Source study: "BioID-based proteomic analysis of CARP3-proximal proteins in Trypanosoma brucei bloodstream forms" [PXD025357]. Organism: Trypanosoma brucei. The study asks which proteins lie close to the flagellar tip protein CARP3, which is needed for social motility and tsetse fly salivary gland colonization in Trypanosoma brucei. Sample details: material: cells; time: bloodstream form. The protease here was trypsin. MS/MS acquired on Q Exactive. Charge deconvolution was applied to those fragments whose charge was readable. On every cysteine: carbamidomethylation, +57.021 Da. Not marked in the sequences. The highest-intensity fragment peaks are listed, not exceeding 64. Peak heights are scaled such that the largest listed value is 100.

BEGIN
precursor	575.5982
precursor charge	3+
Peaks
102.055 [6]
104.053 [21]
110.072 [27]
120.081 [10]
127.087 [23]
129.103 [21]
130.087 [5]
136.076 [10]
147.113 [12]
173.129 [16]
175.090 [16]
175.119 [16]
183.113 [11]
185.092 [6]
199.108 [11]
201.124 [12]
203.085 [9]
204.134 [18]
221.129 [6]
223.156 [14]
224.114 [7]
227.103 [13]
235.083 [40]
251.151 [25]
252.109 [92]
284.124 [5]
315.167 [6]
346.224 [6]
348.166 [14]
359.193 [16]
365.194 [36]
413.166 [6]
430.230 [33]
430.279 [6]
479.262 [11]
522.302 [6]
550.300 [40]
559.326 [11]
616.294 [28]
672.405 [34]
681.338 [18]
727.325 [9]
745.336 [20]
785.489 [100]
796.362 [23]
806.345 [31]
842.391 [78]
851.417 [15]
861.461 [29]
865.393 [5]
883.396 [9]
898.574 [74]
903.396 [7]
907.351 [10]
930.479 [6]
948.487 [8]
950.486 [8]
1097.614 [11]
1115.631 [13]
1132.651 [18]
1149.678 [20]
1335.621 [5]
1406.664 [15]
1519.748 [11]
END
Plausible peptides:
* HLLDAMDSPEGEPEGK (prob. 99%)
Molecular formula: C72H113N19O28S
Explained intensity: 36%
Bonds covered: 11 of 15
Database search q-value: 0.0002
Protein match: Paraflagellar rod component (Tb08.30K1.530, Q57TU7)
Position in protein: 266-281
Measured neutral mass: 1723.773 Da
Marked peaks: 147.113 is y(1) | 204.134 is y(2) | 430.230 is y(4) | 616.294 is y(6) | 745.336 is y(7) | 842.391 is y(8) | 251.151 is b(2) | 479.262 is b(4) | 550.300 is b(5) | 681.338 is b(6) | 796.362 is b(7) | 883.396 is b(8) | 129.103 is y(1)-H2O | 130.087 is y(1)-NH3 | 315.167 is y(3)-H2O | 727.325 is y(7)-H2O | 346.224 is b(3)-H2O | 865.393 is b(8)-H2O | 223.156 is a(2) | 522.302 is a(5) | 284.124 is internal PEG | 413.166 is internal PEGE | 102.055 is imm. E | 104.053 is imm. M | 110.072 is imm. H